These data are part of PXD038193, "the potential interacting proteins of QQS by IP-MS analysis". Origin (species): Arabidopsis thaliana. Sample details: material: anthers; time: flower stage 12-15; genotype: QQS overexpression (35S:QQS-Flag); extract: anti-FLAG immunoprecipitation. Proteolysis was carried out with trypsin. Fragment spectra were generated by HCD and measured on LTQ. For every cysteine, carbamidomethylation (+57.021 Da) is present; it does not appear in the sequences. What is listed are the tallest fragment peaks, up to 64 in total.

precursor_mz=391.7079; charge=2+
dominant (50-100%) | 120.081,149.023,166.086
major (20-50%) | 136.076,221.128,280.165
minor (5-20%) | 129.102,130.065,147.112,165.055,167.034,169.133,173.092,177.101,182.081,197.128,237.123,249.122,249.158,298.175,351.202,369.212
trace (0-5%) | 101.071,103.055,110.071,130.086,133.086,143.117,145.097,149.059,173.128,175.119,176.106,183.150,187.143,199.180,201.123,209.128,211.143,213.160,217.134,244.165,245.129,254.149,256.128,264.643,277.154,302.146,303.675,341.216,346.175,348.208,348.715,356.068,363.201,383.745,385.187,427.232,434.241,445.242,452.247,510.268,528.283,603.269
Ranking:
1) TFPVTAF (95%)
Explained intensity: 60% | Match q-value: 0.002 | Residues whose order the peaks leave open: T1-F2
Peak identities: 120.081 F immonium; 145.097 internal TA-CO; 166.086 y1; 169.133 internal PV-CO; 173.092 internal TA; 173.128 internal VT-CO; 197.128 internal PV; 201.123 internal VT; 217.134 internal FP-CO; 221.128 a2; 237.123 y2; 245.129 internal FP; 249.122 b2; 280.165 internal PVT-H2O; 298.175 internal PVT; 346.175 b3; 369.212 internal PVTA; 427.232 b4-H2O; 445.242 b4; 528.283 b5-H2O